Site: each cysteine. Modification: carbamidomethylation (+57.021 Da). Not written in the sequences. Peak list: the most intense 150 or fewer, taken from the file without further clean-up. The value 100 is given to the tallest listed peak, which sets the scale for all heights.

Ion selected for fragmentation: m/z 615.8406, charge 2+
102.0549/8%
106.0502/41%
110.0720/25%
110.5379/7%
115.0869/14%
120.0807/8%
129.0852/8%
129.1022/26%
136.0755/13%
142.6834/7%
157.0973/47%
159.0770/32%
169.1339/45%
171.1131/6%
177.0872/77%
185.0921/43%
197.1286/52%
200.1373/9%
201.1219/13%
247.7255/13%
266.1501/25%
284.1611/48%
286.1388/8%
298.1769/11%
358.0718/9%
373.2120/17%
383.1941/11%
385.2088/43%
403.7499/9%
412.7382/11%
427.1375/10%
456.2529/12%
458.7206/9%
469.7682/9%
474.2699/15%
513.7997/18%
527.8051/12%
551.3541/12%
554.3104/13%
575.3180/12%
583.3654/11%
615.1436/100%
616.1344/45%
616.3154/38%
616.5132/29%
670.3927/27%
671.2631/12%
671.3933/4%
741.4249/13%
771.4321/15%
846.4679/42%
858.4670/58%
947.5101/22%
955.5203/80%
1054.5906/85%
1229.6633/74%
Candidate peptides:
1. SPVTPKFTPVAS, probability 99%
Modifications: none | Precursor error: +0.9 ppm | Protein match: Zyxin (ZYX, Q15942) | Location: 267-278 | Protein's organism: Homo sapiens | Observed mass: 1229.667 Da
Annotation: 106.0502 is y1 | 177.0872 is y2 | 373.2120 is y4 | 846.4679 is y8 | 947.5101 is y9 | 474.2699 is y9++ | 185.0921 is b2 | 284.1611 is b3 | 385.2088 is b4 | 858.4670 is b8 | 955.5203 is b9 | 1054.5906 is b10 | 527.8051 is b10++ | 159.0770 is y2-H2O | 456.2529 is y5-H2O | 266.1501 is b3-H2O | 554.3104 is b11-H2O++ | 157.0973 is a2 | 169.1339 is internal PV-CO | 171.1131 is internal VA | 197.1286 is internal PV | 201.1219 is internal VT | 298.1769 is internal PVT | 670.3927 is internal PVTPKF | 120.0807 is imm. F | 671.3933 is internal PVTPKF isotope

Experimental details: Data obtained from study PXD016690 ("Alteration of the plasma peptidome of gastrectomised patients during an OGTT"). Biological source: Homo sapiens. Plasma (50 µL) precipitated with 80% acetonitrile (with bovine insulin internal standard), supernatant dried under nitrogen, Oasis HLB PRiME SPE cleanup, reconstituted in 0.1% formic acid; LC-MS on Q Exactive Plus. Sample conditions: material: blood plasma; extract: acetonitrile precipitation and HLB solid-phase extraction (peptides). The peptides were measured without protease digestion.